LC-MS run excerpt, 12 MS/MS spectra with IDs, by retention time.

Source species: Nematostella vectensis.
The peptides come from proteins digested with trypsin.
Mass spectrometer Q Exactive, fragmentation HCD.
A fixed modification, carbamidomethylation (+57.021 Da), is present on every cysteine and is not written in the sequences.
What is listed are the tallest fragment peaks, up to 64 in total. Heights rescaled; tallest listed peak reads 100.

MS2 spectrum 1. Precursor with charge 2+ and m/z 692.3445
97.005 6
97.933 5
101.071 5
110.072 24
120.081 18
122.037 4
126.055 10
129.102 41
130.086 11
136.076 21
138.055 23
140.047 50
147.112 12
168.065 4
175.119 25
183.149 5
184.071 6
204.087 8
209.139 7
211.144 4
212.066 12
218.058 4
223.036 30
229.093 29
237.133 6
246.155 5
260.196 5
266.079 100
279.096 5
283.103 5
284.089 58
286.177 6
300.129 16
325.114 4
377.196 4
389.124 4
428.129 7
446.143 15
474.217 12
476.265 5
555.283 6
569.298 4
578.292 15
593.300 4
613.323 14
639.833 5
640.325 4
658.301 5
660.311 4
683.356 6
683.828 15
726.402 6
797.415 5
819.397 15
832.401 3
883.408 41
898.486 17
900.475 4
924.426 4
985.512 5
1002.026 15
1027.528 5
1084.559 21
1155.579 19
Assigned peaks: y1 = 175.119; y2 = 246.155; y3 = 377.196; y4 = 476.265; y5 = 613.323; y6 = 726.402; y8 = 898.486; y9 = 1027.528; y10 = 1084.559; y11 = 1155.579; y11^2 = 578.292; b2 = 229.093; b3 = 300.129; y11-H2O^2 = 569.298; b2-NH3 = 212.066; b3-NH3 = 283.103; prec-NH3^2 = 683.828; internal TAL = 286.177; H immonium = 110.072
First choice: NNAGETALHVMAR (very strong, 99%)
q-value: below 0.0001

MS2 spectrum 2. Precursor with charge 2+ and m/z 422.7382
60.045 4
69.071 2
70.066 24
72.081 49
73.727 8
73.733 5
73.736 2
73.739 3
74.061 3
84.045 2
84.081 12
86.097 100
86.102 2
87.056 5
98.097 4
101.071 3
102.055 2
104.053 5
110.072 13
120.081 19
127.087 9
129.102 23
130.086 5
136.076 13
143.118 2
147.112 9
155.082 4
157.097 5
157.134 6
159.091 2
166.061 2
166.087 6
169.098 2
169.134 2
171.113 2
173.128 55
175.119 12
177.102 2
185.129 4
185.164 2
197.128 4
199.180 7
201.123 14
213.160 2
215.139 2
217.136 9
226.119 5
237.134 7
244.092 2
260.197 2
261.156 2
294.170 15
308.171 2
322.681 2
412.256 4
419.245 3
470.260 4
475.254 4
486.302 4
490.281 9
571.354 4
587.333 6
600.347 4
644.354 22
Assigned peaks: y1 = 175.119; y3 = 419.245; y4 = 490.281; y5 = 587.333; y5^2 = 294.170; y6 = 644.354; y6^2 = 322.681; b2 = 201.123; a1 = 60.045; a2 = 173.128; internal GP-CO = 127.087; internal LG-CO = 143.118; internal GP = 155.082; internal AL-CO = 157.134; internal PA = 169.098; internal LG = 171.113; internal AL = 185.129; internal GPA = 226.119; P immonium = 70.066; L/I immonium = 86.097; M immonium = 104.053
First choice: SLGPALMR (very strong, 98%)
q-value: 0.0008

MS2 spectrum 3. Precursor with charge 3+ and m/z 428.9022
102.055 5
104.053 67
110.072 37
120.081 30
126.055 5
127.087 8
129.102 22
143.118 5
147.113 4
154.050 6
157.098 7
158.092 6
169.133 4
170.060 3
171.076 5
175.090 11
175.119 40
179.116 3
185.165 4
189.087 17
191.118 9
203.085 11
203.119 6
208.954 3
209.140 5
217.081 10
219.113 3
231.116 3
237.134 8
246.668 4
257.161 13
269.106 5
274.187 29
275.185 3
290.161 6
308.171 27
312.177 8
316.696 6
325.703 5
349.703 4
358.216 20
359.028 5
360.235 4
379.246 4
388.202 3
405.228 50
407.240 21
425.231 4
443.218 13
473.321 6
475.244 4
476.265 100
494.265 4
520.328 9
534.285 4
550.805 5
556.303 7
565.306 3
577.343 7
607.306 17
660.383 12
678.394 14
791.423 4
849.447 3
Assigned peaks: y1 = 175.119; y2 = 274.187; y3 = 405.228; y3^2 = 203.119; y4 = 476.265; y5 = 607.306; b3 = 308.171; b4 = 407.240; b5 = 520.328; b6 = 577.343; b7 = 678.394; y1-NH3 = 158.092; y2-NH3 = 257.161; y3-NH3 = 388.202; b3-H2O = 290.161; b7-H2O = 660.383; b8-H2O = 791.423; a2 = 143.118; a4 = 379.246; internal MA-CO = 175.090; internal MA = 203.085; internal HV-CO = 209.140; internal MV = 231.116; internal HV = 237.134; M immonium = 104.053; H immonium = 110.072
First choice: GLHVIGTMAMVR (very strong, 99%)
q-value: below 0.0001

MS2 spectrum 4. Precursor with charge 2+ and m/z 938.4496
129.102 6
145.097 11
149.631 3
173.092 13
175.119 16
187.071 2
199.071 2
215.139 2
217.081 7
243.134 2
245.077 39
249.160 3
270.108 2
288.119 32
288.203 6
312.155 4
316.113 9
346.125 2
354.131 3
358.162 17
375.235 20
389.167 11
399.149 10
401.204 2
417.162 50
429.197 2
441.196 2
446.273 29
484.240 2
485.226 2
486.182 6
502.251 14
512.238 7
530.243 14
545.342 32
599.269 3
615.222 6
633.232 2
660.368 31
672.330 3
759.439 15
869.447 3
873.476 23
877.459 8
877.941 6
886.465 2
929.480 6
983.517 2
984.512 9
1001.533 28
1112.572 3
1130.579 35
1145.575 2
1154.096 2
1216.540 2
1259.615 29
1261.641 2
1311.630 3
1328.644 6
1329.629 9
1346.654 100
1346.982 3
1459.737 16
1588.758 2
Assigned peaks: y1 = 175.119; y2 = 288.203; y3 = 375.235; y4 = 446.273; y5 = 545.342; y6 = 660.368; y7 = 759.439; y8 = 873.476; y9 = 1001.533; y10 = 1130.579; y11 = 1259.615; y12 = 1346.654; y13 = 1459.737; b2 = 173.092; b3 = 288.119; b4 = 417.162; b5 = 530.243; b11 = 1216.540; y9-H2O = 983.517; y9-NH3 = 984.512; y10-H2O = 1112.572; y12-H2O = 1328.644; y12-NH3 = 1329.629; b3-H2O = 270.108; b4-H2O = 399.149; b5-H2O = 512.238; b6-H2O = 599.269; a2 = 145.097; a4 = 389.167; a5 = 502.251; internal AD = 187.071; internal SE-H2O = 199.071; internal EI-CO = 215.139; internal SE = 217.081; internal EI = 243.134; internal DE = 245.077; internal ADE = 316.113; internal SEE = 346.125; internal DEI = 358.162; internal ADEI = 429.197
First choice: TADEISEEQNVDVASLR (very strong, 99%)
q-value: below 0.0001

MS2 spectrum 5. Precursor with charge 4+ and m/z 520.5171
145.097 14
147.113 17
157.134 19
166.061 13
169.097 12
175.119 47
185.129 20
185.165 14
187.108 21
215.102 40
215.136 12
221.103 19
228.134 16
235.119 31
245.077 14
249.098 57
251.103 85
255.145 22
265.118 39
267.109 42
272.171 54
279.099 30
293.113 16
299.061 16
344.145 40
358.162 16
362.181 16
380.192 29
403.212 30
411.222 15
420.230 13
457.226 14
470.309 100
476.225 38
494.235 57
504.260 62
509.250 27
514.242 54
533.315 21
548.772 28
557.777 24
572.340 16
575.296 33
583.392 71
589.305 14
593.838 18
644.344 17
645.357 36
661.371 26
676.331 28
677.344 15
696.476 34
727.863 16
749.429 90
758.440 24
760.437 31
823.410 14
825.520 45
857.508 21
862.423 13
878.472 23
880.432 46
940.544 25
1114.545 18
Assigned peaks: y1 = 175.119; y2 = 272.171; y3 = 403.212; y4 = 504.260; y5 = 575.296; y7 = 823.410; y8 = 880.432; y9^2 = 509.250; y10 = 1114.545; y10^2 = 557.777; b2 = 267.109; b3 = 380.192; b4 = 494.235; y2-NH3 = 255.145; y8-H2O = 862.423; y10-H2O^2 = 548.772; y14-H2O^2 = 727.863; b2-H2O = 249.098; b3-H2O = 362.181; b4-H2O = 476.225; b5-H2O = 589.305
First choice: EHINIGTSLPHGFTATMPR (very strong, 99%)
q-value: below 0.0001

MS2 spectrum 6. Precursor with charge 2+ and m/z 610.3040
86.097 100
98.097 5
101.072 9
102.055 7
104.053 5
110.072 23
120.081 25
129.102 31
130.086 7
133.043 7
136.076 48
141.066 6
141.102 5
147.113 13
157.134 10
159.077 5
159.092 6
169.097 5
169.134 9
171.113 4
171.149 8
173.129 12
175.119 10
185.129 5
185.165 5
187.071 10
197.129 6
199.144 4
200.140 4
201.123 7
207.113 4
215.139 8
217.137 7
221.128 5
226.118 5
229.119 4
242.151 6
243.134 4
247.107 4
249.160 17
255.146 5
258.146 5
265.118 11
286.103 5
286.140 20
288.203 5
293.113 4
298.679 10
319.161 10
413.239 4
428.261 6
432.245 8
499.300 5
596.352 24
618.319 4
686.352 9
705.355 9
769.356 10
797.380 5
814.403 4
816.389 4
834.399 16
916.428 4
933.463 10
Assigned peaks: y1 = 147.113; y6 = 686.352; y7 = 814.403; b2 = 293.113; y1-H2O = 129.102; y1-NH3 = 130.086; y7-NH3 = 797.380; a1 = 102.055; a2 = 265.118; L/I immonium = 86.097; Q immonium = 101.072; F immonium = 120.081; Y immonium = 136.076
First choice: EYLQFTGSFK (strong, 90%)
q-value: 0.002

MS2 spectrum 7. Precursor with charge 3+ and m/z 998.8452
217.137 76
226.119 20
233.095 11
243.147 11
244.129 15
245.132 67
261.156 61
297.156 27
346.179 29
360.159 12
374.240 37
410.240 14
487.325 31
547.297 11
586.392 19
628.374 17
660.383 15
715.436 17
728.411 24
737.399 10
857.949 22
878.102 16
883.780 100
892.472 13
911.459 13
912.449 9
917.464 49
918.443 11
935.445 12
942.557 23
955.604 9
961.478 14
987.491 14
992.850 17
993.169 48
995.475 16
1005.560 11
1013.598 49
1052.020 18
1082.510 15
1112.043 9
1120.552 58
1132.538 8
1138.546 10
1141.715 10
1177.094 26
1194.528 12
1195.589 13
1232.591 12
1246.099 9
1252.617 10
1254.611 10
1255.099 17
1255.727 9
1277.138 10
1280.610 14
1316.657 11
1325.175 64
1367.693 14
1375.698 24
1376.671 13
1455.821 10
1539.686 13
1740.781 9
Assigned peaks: y2 = 261.156; y3 = 374.240; y4 = 487.325; y5 = 586.392; y6 = 715.436; y8 = 942.557; y9 = 1013.598; y10 = 1141.715; y11 = 1255.727; y11^2 = 628.374; y13 = 1455.821; y13^2 = 728.411; y16^2 = 857.949; y18^2 = 995.475; y19^2 = 1052.020; y20^2 = 1120.552; y21^2 = 1177.094; y24^2 = 1325.175; y24^3 = 883.780; y25^2 = 1375.698; y25^3 = 917.464; b2 = 245.132; b3 = 346.179; b8 = 892.472; b9 = 1005.560; b11 = 1280.610; b14 = 1539.686; b23^2 = 1254.611; b25^2 = 1367.693; y2-H2O = 243.147; y2-NH3 = 244.129; y20-NH3^2 = 1112.043; y22-NH3^2 = 1232.591; y24-NH3^2 = 1316.657; b7-H2O = 737.399; b23-NH3^2 = 1246.099; a2 = 217.137; a11 = 1252.617; prec-H2O^3 = 992.850; prec-NH3^3 = 993.169; internal MT = 233.095; internal PAQ = 297.156; internal PAQI = 410.240; internal PAQIH = 547.297; internal PAQIHI = 660.383
First choice: LMTPAQIHICDGSDAENKANIEVLLNK (strong, 90%)
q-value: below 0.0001

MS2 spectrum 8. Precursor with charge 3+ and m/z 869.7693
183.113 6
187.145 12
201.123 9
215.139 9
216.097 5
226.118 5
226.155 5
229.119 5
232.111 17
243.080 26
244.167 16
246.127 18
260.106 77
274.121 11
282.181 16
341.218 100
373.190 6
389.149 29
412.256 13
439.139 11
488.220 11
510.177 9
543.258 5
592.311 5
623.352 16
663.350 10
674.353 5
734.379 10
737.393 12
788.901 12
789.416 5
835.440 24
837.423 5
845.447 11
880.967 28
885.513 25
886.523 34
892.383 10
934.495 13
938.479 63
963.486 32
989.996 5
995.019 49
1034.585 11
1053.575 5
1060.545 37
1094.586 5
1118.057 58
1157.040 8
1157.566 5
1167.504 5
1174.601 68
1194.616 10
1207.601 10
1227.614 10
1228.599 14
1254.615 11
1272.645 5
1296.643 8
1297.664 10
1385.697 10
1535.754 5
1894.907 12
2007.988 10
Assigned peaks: y2 = 244.167; y3 = 341.218; y4 = 412.256; y6 = 623.352; y7 = 737.393; y9 = 963.486; y12^2 = 674.353; y14^2 = 788.901; y15^2 = 845.447; y16^2 = 880.967; y17^2 = 938.479; y18^2 = 995.019; y19^2 = 1060.545; y20^2 = 1118.057; y21^2 = 1174.601; y22^2 = 1254.615; b2 = 260.106; b3 = 373.190; b4 = 488.220; y2-H2O = 226.155; a2 = 232.111; internal LT-CO = 187.145; internal LD-CO = 201.123; internal LT = 215.139; internal LD = 229.119; internal CL-CO = 246.127; internal CL = 274.121; internal CLD = 389.149
First choice: VCLDMIDALTQIRDPENPNAPPK (very strong, 99%)
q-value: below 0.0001

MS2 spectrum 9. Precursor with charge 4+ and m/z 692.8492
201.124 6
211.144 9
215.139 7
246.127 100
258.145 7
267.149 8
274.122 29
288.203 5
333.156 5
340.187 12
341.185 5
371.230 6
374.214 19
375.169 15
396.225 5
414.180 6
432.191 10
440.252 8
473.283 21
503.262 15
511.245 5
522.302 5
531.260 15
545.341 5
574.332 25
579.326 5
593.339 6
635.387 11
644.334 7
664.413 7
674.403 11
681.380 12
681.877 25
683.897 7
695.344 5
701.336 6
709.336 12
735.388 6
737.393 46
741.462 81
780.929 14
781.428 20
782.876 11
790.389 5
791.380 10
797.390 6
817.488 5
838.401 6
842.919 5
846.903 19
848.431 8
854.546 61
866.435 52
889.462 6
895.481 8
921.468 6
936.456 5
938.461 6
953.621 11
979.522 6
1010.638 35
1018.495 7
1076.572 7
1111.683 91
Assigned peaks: y3 = 374.214; y4 = 473.283; y5 = 574.332; y6 = 737.393; y7 = 866.435; y8 = 979.522; y9 = 1076.572; b3 = 333.156; b12^2 = 709.336; b13^2 = 782.876; b14^2 = 846.903; y7-H2O = 848.431; internal PLE = 340.187
First choice: FGQENVEVYHTLFQPLEYTVAQR (strong, 90%)
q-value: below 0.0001
Likely interfering peptide: CITGVLPTLAALR/2 at m/z 692.90, with b2 = 274.122; y2 = 288.203; b3 = 375.169; b4 = 432.191; b5 = 531.260; y7 = 741.462; y8 = 854.546; y10 = 1010.638; y11 = 1111.683

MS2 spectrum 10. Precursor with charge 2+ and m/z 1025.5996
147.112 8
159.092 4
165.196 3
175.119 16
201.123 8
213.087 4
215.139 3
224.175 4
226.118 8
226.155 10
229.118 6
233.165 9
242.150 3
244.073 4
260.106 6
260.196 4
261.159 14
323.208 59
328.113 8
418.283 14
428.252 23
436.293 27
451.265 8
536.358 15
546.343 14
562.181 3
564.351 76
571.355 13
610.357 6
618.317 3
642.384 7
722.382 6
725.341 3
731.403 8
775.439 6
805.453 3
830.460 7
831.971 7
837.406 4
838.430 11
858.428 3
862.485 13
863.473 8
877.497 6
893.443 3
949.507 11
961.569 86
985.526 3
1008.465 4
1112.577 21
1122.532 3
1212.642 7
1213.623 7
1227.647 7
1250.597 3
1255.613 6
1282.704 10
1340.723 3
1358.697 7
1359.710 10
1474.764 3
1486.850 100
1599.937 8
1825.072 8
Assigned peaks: y1 = 147.112; y2 = 260.196; y7 = 877.497; y14 = 1486.850; y15 = 1599.937; y17 = 1825.072; y18^2 = 961.569; b3 = 226.118; b5 = 451.265; b6 = 564.351; b9 = 775.439; b6-H2O = 546.343; b17-H2O^2 = 830.460; internal EV-CO = 201.123; internal TL = 215.139; internal PK = 226.155; internal EV = 229.118; internal IF-CO = 233.165; internal IF = 261.159; internal PPK = 323.208; internal PPKI = 436.293
First choice: GAPPKIPGGATLIFEVELLK (strong, 90%)
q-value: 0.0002

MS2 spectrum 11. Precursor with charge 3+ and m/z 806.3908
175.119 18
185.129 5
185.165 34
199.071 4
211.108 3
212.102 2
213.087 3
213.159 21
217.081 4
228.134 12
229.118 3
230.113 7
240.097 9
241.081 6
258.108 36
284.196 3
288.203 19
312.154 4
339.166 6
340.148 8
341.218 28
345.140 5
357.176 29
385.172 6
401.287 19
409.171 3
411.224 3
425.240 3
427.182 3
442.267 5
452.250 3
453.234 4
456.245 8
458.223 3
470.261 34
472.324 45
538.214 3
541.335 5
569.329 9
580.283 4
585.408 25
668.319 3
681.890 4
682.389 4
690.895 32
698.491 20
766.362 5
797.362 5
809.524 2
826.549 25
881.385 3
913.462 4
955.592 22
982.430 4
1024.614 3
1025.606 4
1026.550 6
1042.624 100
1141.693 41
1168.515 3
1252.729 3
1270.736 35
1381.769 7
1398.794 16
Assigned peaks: y1 = 175.119; y5 = 580.283; y6 = 766.362; y7 = 881.385; y8 = 982.430; y9 = 1168.515; b2 = 185.129; b3 = 284.196
First choice: AIVVDPSAGYLYWTDWGYNAR (strong, 90%)
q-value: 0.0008

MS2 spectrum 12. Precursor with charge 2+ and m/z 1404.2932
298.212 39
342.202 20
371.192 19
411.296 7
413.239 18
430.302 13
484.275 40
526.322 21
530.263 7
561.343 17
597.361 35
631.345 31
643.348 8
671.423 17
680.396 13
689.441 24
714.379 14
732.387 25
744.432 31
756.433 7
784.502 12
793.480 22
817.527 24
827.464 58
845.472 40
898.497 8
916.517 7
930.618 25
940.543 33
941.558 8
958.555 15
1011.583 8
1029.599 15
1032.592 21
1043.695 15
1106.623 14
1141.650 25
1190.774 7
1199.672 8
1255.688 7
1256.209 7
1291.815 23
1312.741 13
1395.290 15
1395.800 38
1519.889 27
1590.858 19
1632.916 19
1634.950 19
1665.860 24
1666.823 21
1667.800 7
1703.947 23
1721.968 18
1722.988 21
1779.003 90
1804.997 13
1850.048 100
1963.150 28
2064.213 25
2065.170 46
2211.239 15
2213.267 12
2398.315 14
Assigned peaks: y4 = 430.302; y5 = 561.343; y6 = 689.441; y7 = 817.527; y8 = 930.618; y9 = 1043.695; y10 = 1190.774; y11 = 1291.815; y14 = 1634.950; y15 = 1721.968; y16 = 1779.003; y17 = 1850.048; y18 = 1963.150; y19 = 2064.213; y19^2 = 1032.592; y20 = 2211.239; y21^2 = 1141.650; y23^2 = 1255.688; b3 = 298.212; b4 = 411.296; b5 = 526.322; b6 = 597.361; b7 = 744.432; b8 = 845.472; b9 = 958.555; b10 = 1029.599; y15-H2O = 1703.947; y17-H2O^2 = 916.517; b8-H2O = 827.464; b9-H2O = 940.543; b10-H2O = 1011.583; prec-H2O^2 = 1395.290; prec-NH3^2 = 1395.800; internal LLD = 342.202; internal LLDA = 413.239
First choice: AILLDAFTIAGSDEVTFILKKMAVLK (strong, 90%)
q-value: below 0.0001